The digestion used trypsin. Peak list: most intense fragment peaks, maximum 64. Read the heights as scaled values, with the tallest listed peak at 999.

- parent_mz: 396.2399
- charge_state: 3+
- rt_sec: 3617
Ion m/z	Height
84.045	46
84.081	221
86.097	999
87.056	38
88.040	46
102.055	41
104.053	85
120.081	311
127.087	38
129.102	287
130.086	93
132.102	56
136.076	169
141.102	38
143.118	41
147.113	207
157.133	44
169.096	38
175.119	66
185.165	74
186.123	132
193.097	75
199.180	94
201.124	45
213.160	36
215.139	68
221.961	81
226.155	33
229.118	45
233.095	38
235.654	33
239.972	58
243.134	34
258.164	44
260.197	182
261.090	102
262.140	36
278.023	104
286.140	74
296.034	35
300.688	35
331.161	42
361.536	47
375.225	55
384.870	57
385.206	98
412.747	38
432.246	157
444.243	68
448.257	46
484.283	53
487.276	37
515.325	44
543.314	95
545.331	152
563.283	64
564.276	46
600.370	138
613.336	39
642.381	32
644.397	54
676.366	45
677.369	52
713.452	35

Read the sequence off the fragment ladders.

Precursor m/z 396.2399 at 3+ works out to 1185.698 Da neutral mass.

From the C-terminus, the y series, with water plus one proton (19.018) as its origin:
y1 147.113: +128.095 = K
y2 260.197: +113.084 = L/I
y3 375.225: +115.028 = D
y4 432.246: +57.021 = G
y5 545.331: +113.085 = L/I
y6 644.397: +99.066 = V
Difference between MH+ and the last y ion: 542.31 = an unresolved gap

b ions, from the N-terminus, starting at a proton (1.007):
b 331.161: +330.154 = an unresolved gap
b 444.243: +113.082 = L/I
b 543.314: +99.071 = V
b 642.381: +99.067 = V

So far the sequence reads <gap 330.154>LVVLGDLK, with masses in place of the unread parts. Mass does not tell L from I, so L stands for either.

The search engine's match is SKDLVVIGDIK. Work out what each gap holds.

SKD accounts for the 330.154 gap (calc. 330.154).
Peptide mass: 1185.697 Da (calculated).

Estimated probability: 99%
Assigned peaks:
84.081	Imm-K-NH3
86.097	Imm-L/I
88.040	Imm-D
129.102	y1-H2O
130.086	y1-NH3
147.113	y1
260.197	y2
286.140	internal-IGD
331.161	b3
375.225	y3
385.206	internal-VIGD
432.246	y4
444.243	b4
543.314	b5
545.331	y5
642.381	b6
644.397	y6